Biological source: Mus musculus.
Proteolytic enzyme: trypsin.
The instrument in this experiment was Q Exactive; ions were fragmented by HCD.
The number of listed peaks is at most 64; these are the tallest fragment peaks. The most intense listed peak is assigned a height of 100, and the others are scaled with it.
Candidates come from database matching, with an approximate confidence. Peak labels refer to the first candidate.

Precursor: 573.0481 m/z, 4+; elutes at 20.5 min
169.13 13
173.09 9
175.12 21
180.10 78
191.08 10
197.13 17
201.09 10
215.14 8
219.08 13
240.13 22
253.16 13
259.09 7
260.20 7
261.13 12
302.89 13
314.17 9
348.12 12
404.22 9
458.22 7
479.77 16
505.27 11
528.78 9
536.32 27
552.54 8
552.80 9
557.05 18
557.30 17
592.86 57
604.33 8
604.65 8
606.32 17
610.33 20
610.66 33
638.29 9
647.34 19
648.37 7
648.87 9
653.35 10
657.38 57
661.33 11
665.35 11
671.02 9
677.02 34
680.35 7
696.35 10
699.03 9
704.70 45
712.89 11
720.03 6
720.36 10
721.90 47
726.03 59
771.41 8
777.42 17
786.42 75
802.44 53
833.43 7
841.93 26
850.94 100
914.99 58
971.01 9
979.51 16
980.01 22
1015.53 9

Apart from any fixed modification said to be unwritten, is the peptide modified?
Yes. On the peptide: oxidation on M2.

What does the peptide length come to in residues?
Length: 19 residues.

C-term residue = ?
The residue is arginine (R).

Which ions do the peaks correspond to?
  173.09 internal AE-CO
  175.12 y1
  191.08 internal M(ox)A-CO
  197.13 b2-CH4SO
  201.09 internal AE
  219.08 internal M(ox)A
  259.09 internal EE
  261.13 b2
  348.12 internal M(ox)AE
  404.22 y3
  458.22 internal AEKE
  479.77 y8++
  505.27 y4
  536.32 y9++
  557.05 precursor-CH4SO++++
  557.30 precursor-CH4SO++++ isotope
  592.86 y10++
  606.32 y5
  610.33 y15+++
  610.66 y15+++ isotope
  648.37 y11-H2O++
  648.87 y11-H2O++ isotope
  653.35 y16+++
  657.38 y11++
  677.02 y17+++
  712.89 y12-H2O++
  721.90 y12++
  726.03 y18+++
  777.42 y13-H2O++
  786.42 y13++
  802.44 y7
  833.43 b14-H2O++
  841.93 y14-H2O++
  850.94 y14++
  914.99 y15++
  979.51 y16++
  980.01 y16++ isotope

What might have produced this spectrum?
  IM(ox)AEKEEEELLRPVTTTQR: secure

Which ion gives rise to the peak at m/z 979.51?
Ion y16++ is the peak at m/z 979.51: the last 16 residues (EKEEEELLRPVTTTQR), charge 2+.

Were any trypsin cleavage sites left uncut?
Cleavage was missed after K5, for a total of 1.

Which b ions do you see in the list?
b2.